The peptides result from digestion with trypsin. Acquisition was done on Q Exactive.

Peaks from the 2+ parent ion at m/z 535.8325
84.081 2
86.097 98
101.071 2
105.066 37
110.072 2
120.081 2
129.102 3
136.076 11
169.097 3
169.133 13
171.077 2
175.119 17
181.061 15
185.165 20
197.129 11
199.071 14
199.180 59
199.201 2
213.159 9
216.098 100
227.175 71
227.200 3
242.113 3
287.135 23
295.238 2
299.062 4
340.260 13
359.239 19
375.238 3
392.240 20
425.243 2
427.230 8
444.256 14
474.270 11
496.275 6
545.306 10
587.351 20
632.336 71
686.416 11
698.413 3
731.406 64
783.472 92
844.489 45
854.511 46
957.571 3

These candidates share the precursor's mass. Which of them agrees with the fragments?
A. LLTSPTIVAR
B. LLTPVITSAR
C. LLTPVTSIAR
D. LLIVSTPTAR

Answer: D
Matched b and y ion counts: 4 for A, 4 for B, 5 for C and 9 for D.

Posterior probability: 99%
Peak identities: y1+ +R 175.119 | y4+ +PTA 444.256 | y5+ +T 545.306 | y6+ +S 632.336 | y7+ +V 731.406 | y8+ +I 844.489 | y9+ +L 957.571 | b2+ +LL 227.175 | b3+ +I 340.260 | y4-NH3+ 427.230 | a2+ 199.180 | int. IV-CO 185.165 | int. IV 213.159 | imm. L/I 86.097